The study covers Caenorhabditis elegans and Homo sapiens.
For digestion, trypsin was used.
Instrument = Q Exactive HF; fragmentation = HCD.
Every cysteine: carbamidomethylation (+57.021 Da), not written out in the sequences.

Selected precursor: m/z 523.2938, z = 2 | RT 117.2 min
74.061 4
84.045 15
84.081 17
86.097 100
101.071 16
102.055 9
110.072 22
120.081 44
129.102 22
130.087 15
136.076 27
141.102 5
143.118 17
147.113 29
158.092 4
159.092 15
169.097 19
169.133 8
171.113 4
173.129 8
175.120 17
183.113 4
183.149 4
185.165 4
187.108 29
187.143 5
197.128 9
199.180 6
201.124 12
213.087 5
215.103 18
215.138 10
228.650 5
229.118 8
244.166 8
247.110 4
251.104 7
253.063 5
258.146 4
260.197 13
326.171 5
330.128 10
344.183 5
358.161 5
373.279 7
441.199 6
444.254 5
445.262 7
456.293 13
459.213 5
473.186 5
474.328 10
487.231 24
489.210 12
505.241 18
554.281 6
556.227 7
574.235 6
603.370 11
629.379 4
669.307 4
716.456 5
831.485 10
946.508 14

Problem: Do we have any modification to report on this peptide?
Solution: No, none.

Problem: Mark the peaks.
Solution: {"147.11": "y1", "260.20": "y2", "373.28": "y3", "474.33": "y4", "603.37": "y5", "716.46": "y6", "831.49": "y7", "946.51": "y8", "215.10": "b2", "330.13": "b3", "129.10": "y1-H2O", "130.09": "y1-NH3", "187.11": "a2", "326.17": "int(LET-H2O)", "344.18": "int(LET)", "358.16": "int(DLE)", "473.19": "int(DDLE)", "74.06": "Imm-T", "84.05": "Imm-E-H2O", "84.08": "Imm-K-NH3", "86.10": "Imm-L/I", "102.06": "Imm-E"}

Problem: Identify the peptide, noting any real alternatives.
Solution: VDDLETLLK
Estimated probability: 99%

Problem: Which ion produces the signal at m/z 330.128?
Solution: The annotation at m/z 330.128 is b3, which stands for the first 3 residues (VDD), charge 1+.

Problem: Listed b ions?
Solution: b2 and b3.

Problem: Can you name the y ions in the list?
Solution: y1, y2, y3, y4, y5, y6, y7 and y8.

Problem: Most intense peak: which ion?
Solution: The ion at m/z 86.097 is Imm-L/I, corresponding to the immonium ion of leucine or isoleucine.